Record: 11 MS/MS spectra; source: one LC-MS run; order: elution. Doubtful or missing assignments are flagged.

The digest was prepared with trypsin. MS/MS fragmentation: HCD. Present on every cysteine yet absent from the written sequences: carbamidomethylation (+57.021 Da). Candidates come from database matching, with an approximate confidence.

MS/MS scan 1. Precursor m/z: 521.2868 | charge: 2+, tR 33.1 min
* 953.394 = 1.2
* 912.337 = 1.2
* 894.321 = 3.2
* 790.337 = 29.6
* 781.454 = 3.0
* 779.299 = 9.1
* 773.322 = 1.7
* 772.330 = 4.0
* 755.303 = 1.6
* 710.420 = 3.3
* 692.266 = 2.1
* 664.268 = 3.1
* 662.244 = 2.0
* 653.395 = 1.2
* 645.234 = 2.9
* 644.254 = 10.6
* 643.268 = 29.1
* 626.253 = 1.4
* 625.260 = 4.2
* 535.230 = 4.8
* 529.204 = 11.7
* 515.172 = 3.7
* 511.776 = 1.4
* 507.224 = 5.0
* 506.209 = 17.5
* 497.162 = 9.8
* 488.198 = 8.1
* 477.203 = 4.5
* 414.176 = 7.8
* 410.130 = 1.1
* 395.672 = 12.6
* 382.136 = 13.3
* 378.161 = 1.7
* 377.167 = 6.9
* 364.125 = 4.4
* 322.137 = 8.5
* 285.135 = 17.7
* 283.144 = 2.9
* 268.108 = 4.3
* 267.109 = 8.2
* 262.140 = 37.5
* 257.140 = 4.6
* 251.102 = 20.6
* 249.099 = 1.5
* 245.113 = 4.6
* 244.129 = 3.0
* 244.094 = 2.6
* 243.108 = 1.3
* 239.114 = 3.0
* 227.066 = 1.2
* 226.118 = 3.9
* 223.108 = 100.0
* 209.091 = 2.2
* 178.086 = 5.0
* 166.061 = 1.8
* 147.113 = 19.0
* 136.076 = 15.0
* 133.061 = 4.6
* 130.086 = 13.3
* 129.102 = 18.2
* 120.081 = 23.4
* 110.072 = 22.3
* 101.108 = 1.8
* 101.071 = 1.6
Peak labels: none made
Proposed peptide: not identified

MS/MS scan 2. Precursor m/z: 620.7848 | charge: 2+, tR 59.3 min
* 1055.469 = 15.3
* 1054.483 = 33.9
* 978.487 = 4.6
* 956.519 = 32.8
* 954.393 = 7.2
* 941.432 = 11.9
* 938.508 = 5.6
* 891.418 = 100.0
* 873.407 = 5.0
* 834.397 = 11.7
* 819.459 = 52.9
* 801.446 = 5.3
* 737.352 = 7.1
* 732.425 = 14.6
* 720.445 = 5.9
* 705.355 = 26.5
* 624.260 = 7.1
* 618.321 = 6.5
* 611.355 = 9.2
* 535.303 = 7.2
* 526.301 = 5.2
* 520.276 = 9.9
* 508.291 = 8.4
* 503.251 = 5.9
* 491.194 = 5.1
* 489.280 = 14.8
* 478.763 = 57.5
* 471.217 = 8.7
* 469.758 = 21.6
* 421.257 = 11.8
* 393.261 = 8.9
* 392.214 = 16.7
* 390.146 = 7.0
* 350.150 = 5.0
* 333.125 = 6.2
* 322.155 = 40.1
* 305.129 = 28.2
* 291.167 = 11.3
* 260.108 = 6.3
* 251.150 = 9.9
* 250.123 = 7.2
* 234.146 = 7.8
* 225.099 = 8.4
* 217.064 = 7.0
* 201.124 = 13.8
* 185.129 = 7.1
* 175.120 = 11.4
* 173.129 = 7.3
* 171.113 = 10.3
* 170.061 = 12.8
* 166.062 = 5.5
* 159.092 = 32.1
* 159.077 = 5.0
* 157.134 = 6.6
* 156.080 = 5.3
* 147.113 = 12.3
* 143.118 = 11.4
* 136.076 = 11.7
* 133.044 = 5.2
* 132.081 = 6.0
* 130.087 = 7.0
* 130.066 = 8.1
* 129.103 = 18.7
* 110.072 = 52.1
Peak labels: 175.120 [y1 +R] | 489.280 [y4 +SNI] | 618.321 [y5 +E] | 705.355 [y6 +S] | 834.397 [y7 +E] | 891.418 [y8 +G] | 1054.483 [y9 +Y] | 350.150 [b2 +WY] | 873.407 [y8-H2O] | 322.155 [a2] | 136.076 [immonium Y] | 159.092 [immonium W]
Proposed peptide: WYGESESNIR (almost certain)
Precursor error: +2.4 ppm | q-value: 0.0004 | From protein: AAA family ATPase (CDC48, Q59WG3) | Taxon: Candida albicans

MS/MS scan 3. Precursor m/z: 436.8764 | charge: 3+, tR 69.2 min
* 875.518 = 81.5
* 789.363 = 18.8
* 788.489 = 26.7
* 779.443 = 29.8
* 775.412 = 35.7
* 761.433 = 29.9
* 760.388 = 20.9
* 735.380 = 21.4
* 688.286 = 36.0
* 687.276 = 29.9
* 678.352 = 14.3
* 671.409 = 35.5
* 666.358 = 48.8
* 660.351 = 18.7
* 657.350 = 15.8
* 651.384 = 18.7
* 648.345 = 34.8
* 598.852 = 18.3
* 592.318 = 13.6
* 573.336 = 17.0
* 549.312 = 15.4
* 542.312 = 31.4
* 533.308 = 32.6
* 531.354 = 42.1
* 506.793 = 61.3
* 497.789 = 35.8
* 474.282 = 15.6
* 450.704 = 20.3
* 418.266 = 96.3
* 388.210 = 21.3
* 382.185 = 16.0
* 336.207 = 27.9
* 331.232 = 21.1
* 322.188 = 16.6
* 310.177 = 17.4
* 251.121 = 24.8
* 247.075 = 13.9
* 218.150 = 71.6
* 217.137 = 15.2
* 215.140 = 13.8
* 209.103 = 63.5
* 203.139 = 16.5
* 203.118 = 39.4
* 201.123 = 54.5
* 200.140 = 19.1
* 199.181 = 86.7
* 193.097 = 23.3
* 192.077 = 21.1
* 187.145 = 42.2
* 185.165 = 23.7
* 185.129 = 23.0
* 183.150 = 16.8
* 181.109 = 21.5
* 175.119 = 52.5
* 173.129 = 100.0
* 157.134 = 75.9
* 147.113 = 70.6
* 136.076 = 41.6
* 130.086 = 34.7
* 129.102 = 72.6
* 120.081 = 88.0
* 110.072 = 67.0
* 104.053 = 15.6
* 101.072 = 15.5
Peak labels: 175.119 [y1 +R] | 789.363 [y7] | 450.704 [y8-NH3^2+] | 251.121 [a2] | 101.072 [immonium Q] | 104.053 [immonium M] | 110.072 [immonium H] | 120.081 [immonium F]
Proposed peptide: FMIQGGDFTHR (less likely)

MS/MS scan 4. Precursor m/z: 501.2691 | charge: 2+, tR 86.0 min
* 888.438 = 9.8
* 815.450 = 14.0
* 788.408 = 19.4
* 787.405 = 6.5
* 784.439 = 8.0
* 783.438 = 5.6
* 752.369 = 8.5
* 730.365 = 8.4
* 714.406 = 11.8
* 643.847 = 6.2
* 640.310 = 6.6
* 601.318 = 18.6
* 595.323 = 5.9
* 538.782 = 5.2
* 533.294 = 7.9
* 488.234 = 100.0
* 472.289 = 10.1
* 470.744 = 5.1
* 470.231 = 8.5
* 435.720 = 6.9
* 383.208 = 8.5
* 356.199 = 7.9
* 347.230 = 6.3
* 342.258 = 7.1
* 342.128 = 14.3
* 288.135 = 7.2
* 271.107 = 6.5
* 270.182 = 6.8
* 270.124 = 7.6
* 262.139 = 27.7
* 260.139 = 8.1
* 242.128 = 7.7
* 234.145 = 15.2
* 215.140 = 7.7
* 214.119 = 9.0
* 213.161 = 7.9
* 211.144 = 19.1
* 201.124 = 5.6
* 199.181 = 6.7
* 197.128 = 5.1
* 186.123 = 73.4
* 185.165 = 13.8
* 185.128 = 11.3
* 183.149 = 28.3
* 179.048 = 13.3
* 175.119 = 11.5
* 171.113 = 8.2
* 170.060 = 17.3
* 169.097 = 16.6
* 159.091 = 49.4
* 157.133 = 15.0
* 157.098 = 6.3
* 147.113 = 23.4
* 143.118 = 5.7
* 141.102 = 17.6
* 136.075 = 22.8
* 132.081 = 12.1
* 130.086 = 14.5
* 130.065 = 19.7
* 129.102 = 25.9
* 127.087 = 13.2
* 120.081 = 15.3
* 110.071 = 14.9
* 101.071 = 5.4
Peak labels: 147.113 [y1 +K] | 262.139 [y2 +D] | 488.234 [y4 +PE] | 601.318 [y5 +I] | 714.406 [y6 +L] | 815.450 [y7 +T] | 288.135 [b2 +WT] | 129.102 [y1-H2O] | 130.086 [y1-NH3] | 270.124 [b2-H2O] | 383.208 [b3-H2O] | 260.139 [a2] | 342.128 [PED internal] | 159.091 [immonium W]
Proposed peptide: WTLIPEDK (almost certain)
Precursor error: +0.7 ppm | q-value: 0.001

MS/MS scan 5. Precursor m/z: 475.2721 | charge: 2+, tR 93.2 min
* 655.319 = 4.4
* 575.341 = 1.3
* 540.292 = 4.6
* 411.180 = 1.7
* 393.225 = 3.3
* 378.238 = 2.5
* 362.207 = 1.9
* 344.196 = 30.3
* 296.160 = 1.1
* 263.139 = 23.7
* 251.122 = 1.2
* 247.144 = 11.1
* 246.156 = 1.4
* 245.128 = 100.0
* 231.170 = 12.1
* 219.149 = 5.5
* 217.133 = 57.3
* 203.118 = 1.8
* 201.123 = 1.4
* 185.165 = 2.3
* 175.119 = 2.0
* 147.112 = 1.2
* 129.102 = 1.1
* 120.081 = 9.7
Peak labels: 147.112 [y1 +K] | 575.341 [y5] | 129.102 [y1-H2O] | 393.225 [y7-NH3^2+] | 120.081 [immonium F]
Proposed peptide: FNLSLLDK (about even)

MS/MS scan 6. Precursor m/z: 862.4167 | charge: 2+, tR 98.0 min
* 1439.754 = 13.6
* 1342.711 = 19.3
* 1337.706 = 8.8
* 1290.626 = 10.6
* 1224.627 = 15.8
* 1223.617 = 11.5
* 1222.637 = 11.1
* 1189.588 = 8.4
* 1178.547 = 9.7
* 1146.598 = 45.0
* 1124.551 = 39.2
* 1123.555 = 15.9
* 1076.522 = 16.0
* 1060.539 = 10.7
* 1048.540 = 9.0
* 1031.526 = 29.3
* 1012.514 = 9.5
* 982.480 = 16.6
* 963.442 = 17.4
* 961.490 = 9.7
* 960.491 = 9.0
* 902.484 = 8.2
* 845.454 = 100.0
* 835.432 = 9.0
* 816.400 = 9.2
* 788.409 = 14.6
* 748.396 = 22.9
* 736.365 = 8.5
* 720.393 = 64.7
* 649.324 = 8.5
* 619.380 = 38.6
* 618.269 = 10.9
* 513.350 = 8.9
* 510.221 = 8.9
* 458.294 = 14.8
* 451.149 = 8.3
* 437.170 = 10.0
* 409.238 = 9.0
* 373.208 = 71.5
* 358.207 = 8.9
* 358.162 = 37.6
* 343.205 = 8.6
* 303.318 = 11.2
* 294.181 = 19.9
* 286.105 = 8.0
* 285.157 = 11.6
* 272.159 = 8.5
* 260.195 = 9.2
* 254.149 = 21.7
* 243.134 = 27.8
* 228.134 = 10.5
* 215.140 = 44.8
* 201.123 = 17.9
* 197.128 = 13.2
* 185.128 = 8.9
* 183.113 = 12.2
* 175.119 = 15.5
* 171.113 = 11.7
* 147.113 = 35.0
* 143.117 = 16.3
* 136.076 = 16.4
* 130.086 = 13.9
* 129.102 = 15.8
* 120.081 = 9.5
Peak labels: 147.113 [y1 +K] | 649.324 [y6] | 736.365 [y7 +S] | 835.432 [y8 +V] | 1124.551 [y11 +GTM] | 243.134 [b2 +IE] | 358.162 [b3 +D] | 129.102 [y1-H2O] | 130.086 [y1-NH3] | 358.207 [y4-CH4SO] | 1060.539 [y11-CH4SO] | 1189.588 [y12-CH4SO] | 215.140 [a2]
Proposed peptide: IEDIEGTMVSNLAGM[Oxidation]K (highly likely)
Precursor error: +1.2 ppm | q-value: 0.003

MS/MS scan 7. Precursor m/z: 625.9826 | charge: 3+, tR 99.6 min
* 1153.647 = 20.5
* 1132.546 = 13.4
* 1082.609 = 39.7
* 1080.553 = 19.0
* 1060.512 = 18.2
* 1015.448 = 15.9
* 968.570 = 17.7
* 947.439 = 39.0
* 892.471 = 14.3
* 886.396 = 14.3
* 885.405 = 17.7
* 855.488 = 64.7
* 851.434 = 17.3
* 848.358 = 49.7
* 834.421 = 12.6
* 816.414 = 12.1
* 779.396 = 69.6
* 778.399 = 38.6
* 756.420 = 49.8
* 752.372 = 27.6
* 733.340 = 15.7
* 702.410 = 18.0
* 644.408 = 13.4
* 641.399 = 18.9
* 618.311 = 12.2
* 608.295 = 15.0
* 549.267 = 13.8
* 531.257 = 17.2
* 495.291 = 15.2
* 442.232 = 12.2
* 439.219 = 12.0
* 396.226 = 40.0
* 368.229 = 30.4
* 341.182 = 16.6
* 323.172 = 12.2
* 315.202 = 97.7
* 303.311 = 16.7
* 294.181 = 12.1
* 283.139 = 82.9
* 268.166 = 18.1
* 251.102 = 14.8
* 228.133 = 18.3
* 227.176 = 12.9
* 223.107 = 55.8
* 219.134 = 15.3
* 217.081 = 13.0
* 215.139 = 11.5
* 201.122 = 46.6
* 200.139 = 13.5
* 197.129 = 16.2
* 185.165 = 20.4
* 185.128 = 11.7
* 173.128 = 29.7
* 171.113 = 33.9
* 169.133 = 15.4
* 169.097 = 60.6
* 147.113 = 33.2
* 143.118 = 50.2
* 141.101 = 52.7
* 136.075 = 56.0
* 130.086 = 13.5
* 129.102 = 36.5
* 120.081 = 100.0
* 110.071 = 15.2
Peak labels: 147.113 [y1 +K] | 618.311 [y5] | 733.340 [y6 +D] | 848.358 [y7 +D] | 947.439 [y8 +V] | 1060.512 [y9 +I] | 251.102 [b2 +SY] | 549.267 [b6] | 816.414 [b9 +PVA] | 129.102 [y1-H2O] | 130.086 [y1-NH3] | 531.257 [b6-H2O] | 223.107 [a2] | 136.075 [immonium Y]
Proposed peptide: SYGAGLPVAIVDDQDEVK (highly likely)
Precursor error: -0.1 ppm | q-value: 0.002

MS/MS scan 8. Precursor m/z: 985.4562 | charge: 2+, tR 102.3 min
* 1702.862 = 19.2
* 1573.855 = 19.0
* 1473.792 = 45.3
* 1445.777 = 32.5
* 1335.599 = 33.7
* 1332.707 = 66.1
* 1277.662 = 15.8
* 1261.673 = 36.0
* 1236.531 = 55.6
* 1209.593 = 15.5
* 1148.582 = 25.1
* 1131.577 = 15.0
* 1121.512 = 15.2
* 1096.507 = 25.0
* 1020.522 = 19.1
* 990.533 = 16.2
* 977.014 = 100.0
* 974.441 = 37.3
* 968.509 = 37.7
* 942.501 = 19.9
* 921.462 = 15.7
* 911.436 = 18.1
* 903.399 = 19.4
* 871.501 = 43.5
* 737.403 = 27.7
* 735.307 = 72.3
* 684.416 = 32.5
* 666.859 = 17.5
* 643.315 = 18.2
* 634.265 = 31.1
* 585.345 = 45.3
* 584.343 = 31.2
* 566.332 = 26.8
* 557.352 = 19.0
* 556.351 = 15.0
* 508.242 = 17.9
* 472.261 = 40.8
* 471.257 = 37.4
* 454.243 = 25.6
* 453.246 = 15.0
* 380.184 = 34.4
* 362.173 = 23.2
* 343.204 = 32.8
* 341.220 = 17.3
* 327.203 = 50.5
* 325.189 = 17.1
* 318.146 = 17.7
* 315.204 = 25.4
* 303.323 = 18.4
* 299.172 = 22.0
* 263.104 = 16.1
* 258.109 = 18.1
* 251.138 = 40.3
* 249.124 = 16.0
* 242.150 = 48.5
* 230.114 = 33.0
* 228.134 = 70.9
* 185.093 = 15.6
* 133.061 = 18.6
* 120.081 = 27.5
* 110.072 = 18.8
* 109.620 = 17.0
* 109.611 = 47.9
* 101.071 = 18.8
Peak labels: 133.061 [y1 +N] | 263.104 [b2 +DF] | 634.265 [b5 +YHA] | 735.307 [b6 +T] | 903.399 [b8 +PA] | 974.441 [b9 +A] | 1121.512 [b10 +F] | 1236.531 [b11 +D] | 1335.599 [b12 +V] | 101.071 [immonium Q] | 110.072 [immonium H] | 120.081 [immonium F]
Proposed peptide: DFYHATPAAFDVQTTTAN (almost certain)
Precursor error: +6.3 ppm | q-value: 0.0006

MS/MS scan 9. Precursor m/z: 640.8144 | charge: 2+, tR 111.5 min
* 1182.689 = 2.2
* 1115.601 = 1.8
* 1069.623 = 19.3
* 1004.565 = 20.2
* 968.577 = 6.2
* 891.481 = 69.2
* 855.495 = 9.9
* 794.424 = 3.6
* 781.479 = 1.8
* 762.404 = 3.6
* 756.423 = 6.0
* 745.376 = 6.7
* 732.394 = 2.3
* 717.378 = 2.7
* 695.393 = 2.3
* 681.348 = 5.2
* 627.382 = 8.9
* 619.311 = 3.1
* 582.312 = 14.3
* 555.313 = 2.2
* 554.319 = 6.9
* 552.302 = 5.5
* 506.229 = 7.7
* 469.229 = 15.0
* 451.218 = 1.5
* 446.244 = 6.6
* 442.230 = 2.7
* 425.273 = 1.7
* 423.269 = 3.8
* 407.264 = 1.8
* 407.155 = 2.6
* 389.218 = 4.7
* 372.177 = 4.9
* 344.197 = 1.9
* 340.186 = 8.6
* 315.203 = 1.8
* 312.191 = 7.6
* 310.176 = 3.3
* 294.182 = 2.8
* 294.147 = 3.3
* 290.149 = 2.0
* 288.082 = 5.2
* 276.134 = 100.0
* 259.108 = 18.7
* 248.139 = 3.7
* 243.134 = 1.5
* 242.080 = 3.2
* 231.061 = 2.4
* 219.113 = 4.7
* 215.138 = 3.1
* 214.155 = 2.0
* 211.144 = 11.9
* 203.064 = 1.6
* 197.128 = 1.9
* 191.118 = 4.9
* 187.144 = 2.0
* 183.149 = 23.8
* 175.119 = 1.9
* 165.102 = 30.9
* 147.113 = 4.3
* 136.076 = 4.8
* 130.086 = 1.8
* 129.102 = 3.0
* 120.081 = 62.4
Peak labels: 147.113 [y1 +K] | 294.147 [y2 +M[Oxidation]] | 506.229 [y4 +PD] | 619.311 [y5 +L] | 732.394 [y6 +I] | 231.061 [b2 +DD] | 288.082 [b3 +G] | 129.102 [y1-H2O] | 130.086 [y1-NH3] | 442.230 [y4-CH4SO] | 555.313 [y5-CH4SO] | 781.479 [y7-CH4SO] | 203.064 [a2] | 120.081 [immonium F]
Proposed peptide: DDGFLILPDM[Oxidation]K selected as M+1 (more likely than not)

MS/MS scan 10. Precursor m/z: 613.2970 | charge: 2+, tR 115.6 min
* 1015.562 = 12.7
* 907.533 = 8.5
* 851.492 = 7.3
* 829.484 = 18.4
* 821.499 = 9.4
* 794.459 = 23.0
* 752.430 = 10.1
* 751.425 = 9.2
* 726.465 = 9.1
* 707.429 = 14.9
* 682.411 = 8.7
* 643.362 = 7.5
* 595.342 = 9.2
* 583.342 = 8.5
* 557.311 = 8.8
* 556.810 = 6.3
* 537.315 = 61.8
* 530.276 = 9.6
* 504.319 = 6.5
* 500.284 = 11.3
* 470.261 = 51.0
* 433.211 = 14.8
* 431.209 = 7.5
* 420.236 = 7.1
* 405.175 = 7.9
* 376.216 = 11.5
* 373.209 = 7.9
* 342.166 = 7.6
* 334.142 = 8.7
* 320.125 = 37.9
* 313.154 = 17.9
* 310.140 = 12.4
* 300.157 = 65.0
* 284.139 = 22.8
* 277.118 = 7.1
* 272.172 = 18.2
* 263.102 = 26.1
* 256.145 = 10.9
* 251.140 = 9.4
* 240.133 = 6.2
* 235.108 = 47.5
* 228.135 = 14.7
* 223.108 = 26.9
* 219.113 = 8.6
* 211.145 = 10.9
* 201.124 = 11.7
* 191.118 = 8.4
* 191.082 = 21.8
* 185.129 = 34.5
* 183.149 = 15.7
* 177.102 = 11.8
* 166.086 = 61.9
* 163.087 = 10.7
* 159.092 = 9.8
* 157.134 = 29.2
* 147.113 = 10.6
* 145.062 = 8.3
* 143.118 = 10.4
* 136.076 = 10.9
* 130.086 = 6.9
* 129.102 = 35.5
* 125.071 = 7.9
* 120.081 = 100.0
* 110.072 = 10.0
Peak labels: 166.086 [y1 +F] | 223.108 [y2 +G] | 310.140 [y3 +S] | 219.113 [b2 +FA] | 334.142 [b3 +D] | 405.175 [b4 +A] | 191.118 [a2] | 120.081 [immonium F]
Proposed peptide: FADAVNNALSGF (more likely than not)

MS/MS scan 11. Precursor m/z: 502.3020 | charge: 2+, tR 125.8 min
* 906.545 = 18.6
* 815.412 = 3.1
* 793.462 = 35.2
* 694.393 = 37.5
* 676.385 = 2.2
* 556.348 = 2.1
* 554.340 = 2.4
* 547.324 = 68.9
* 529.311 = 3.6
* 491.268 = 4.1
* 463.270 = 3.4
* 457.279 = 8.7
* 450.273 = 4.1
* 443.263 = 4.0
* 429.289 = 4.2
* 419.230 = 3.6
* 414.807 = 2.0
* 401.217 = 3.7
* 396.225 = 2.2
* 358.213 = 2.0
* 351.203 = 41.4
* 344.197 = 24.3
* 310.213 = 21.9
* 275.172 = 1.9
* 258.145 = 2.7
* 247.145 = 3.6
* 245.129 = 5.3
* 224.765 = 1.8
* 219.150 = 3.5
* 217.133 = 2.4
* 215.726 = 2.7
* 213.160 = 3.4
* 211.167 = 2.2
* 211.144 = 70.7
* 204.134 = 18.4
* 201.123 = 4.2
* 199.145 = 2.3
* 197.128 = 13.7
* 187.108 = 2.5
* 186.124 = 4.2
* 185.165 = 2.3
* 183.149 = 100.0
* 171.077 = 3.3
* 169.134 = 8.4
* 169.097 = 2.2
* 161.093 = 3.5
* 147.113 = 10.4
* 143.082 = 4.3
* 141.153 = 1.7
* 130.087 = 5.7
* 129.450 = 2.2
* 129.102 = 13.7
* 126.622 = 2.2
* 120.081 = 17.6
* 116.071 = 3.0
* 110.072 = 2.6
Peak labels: 147.113 [y1 +K] | 204.134 [y2 +G] | 351.203 [y3 +F] | 450.273 [y4 +V] | 547.324 [y5 +P] | 694.393 [y6 +F] | 793.462 [y7 +V] | 906.545 [y8 +L] | 211.144 [b2 +PL] | 310.213 [b3 +V] | 457.279 [b4 +F] | 129.102 [y1-H2O] | 130.087 [y1-NH3] | 186.124 [y2-H2O] | 187.108 [y2-NH3] | 183.149 [a2] | 429.289 [a4] | 169.134 [PV-CO internal] | 185.165 [LV-CO internal] | 197.128 [PV internal] | 213.160 [LV internal] | 217.133 [FP-CO internal] | 219.150 [VF-CO internal] | 245.129 [FP internal] | 247.145 [VF internal] | 344.197 [VFP internal] | 401.217 [PVFG internal] | 443.263 [VFPV internal] | 491.268 [FPVF internal] | 120.081 [immonium F]
Proposed peptide: PLVFPVFGK (almost certain)
Precursor error: -0.8 ppm | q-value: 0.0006 | From protein: Glucose-6-phosphate 1-epimerase (CAALFM_C501230CA, Q5A1Q0) | Taxon: Candida albicans